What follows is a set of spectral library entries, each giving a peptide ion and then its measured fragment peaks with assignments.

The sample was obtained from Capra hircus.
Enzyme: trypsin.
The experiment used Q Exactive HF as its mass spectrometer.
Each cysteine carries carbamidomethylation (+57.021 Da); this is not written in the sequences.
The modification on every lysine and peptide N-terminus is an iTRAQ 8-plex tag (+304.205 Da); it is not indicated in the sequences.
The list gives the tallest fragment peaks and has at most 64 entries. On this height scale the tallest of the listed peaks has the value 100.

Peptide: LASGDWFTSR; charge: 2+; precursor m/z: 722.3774
104.053 7
110.072 33
112.087 7 immonium R-NH3
129.103 5
130.065 6
136.076 13
139.087 11
141.092 18
143.108 7
145.100 13
147.110 25
149.117 6
153.107 5
157.098 9
158.093 14 y1-NH3+
159.091 28 immonium W
159.105 10
163.112 10
165.118 6
175.119 36 y1+
189.088 7 internal TS
190.152 5
201.183 24
203.184 39
205.191 15
219.193 15
221.130 7
221.195 16
223.200 6
227.405 8
227.436 12
245.125 13 y2-NH3+
262.151 10 y2+
302.114 6 internal DW
304.227 15
305.208 17
306.161 6
331.126 8 internal ASGD
346.174 9 y3-NH3+
363.199 9 y3+
390.296 10 a1+
418.292 48 b1+
446.166 6 internal SGDW
451.316 14
489.328 12 b2+
493.238 6 y4-NH3+
507.304 6
510.269 10 y4+
522.353 9
593.241 5
652.314 6
696.347 100 y5+
729.862 6
748.411 32 b5+
868.404 6 y7+
955.424 20 y8+
1026.463 38 y9+
1121.540 7
1139.546 73
1223.576 6
1279.652 6
1297.650 12
1301.646 5
1303.663 6
ID confidence: 99%

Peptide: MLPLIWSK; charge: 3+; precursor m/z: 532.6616
102.653 5
130.066 17
132.081 11
143.107 7
145.101 11
147.109 15
159.092 90 immonium W
159.106 8
170.061 6
171.195 8
172.368 6
175.119 7
183.150 8
185.644 6
201.183 16
203.184 15
205.190 9
211.145 6
219.193 6
221.194 9
227.417 13
227.442 7
275.485 6
305.208 13 cleaved tag
341.290 6
354.203 8 y3-NH3++
408.253 10 a1+
419.296 7
436.248 74 b1+
451.311 27 y1+
521.338 15 a2+
538.344 37 y2+
548.330 7
549.332 100 b2+
628.298 7
646.387 14 b3+
724.423 17 y3+
731.481 14
759.468 36 b4+
872.548 9 b5+
ID confidence: 99%

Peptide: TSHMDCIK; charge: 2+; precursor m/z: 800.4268
110.071 36 immonium H
139.087 19
141.092 10
143.107 9
145.101 24
147.110 34
149.116 9
155.082 9
159.105 10
163.112 9
165.118 13
168.077 13
171.077 11
175.119 12
201.182 100
203.184 47
205.190 38
219.193 47
221.194 22
223.202 25
225.098 12
227.413 11
266.114 14
283.139 12
305.211 20 cleaved tag
315.680 17
362.230 14
388.247 30
406.257 27 b1+
407.105 9 internal MDC
438.710 26 b5++
451.319 34 y1+
473.224 16
475.279 21 b2-H2O+
493.289 28 b2+
504.728 15
518.725 16 b6++
574.316 9
602.354 27 a3+
602.832 9
612.339 29 b3-H2O+
630.346 35 b3+
659.360 37
707.886 26
724.430 18 y3+
733.398 12 a4+
761.391 18 b4+
791.416 10 parent-H2O++
793.478 9
858.400 12 b5-H2O+
876.421 45 b5+
890.399 10
970.497 14 y5+
1036.441 19 b6+
1121.527 11
1147.637 13
1166.545 10
1194.597 13 y7+
1204.660 26
1277.631 14
1278.619 14
1295.641 56
1317.692 39
1439.773 10
ID confidence: 99%

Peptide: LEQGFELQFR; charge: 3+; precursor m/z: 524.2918
101.071 52 immonium Q
102.055 57 immonium E
110.072 8
129.066 23
131.118 6
136.076 9
139.086 10
141.092 8
141.104 9
143.106 5
145.101 17
147.108 22
149.117 8
153.108 51
158.092 21 y1-NH3+
159.091 9
163.112 7
175.119 36 y1+
177.102 29 internal GF-CO
186.088 8 internal QG
190.098 7
197.129 10
201.182 13
203.183 11
205.097 16 internal GF
205.190 6
215.139 12
219.192 10
221.196 6
225.124 8
231.113 5
240.098 8
242.151 9 internal LQ
243.135 6
249.123 6 internal FE-CO
277.119 13 internal FE
304.224 11
305.162 18 y2-NH3+
305.210 26 cleaved tag
322.187 22 y2+
334.141 11 internal GFE
353.182 9
366.712 6
390.300 17 a1+
399.163 5
415.210 12
416.195 8
418.292 100 b1+
433.220 10 y3-NH3+
450.245 28 y3+
451.315 6
503.763 6 y8-H2O++
519.341 13 a2+
547.335 51 b2+
563.329 56 y4+
564.345 10
674.363 14 y5-H2O+
675.382 15 b3+
692.369 43 y5+
732.413 20 b4+
839.434 16 y6+
879.477 5 b5+
896.471 31 y7+
1007.479 6 y8-NH3+
ID confidence: 90%

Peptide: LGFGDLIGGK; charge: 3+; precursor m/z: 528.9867
101.071 5
105.754 5
110.072 17
123.214 5
136.076 6
139.087 8
141.094 16
143.107 6
145.100 9
147.110 19
149.117 10
152.432 5
153.108 16
159.105 6
164.044 4
165.452 5
177.102 10 internal GF-CO
181.618 32
201.183 21
203.185 27
205.098 7 internal GF
205.191 7
219.193 18
221.194 24
223.202 11
227.420 10
259.096 9
286.496 5
304.219 4
305.207 20
345.166 5
418.293 46 b1+
451.316 21 y1+
475.314 42 b2+
508.337 14 y2+
565.358 73 y3+
594.391 9 a3+
673.377 6
678.442 13 y4+
679.413 8
793.433 6
794.432 100 b5+
857.429 5
879.525 8 a6+
907.517 16 b6+
ID confidence: 99%